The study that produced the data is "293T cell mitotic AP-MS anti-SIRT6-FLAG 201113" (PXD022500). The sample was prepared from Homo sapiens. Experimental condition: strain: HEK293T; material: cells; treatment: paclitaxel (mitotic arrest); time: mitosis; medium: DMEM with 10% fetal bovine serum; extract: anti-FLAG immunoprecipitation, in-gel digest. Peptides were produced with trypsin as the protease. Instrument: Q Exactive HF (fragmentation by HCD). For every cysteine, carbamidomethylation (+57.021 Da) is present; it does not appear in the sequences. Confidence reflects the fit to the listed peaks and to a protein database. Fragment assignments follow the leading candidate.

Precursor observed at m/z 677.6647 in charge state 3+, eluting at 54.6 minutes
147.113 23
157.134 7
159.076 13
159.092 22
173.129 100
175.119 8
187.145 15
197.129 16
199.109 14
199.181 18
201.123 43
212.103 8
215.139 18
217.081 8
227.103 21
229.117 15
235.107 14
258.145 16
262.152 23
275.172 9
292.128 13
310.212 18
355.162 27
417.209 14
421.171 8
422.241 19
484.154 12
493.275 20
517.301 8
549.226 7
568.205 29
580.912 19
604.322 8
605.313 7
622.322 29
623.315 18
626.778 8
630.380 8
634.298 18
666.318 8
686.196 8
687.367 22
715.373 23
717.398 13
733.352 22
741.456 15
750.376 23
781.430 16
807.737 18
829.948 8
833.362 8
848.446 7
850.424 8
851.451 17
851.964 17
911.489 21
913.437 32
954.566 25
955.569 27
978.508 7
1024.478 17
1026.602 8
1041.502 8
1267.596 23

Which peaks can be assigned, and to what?
147.113 → y1
173.129 → a2
201.123 → b2
258.145 → y2-NH3
275.172 → y2
355.162 → PEQ internal
417.209 → b4-H2O
421.171 → EQY internal
422.241 → y3
493.275 → y4
622.322 → y5
634.298 → y10^2
733.352 → y6-NH3
750.376 → y6
913.437 → y7
1024.478 → y8-NH3
1041.502 → y8
1267.596 → y10

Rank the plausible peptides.
SIFSLDTPEQYQEAFQK, confident, 99%

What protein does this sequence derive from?
Gem-associated protein 5 (GEMIN5, Q8TEQ6), residues 1166 to 1182.

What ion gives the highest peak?
mz=173.129; ion=a2; description=the first 2 residues (SI), charge 1+, minus CO

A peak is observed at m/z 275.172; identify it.
The signal at m/z 275.172 corresponds to y2, namely the last 2 residues (QK), charge 1+.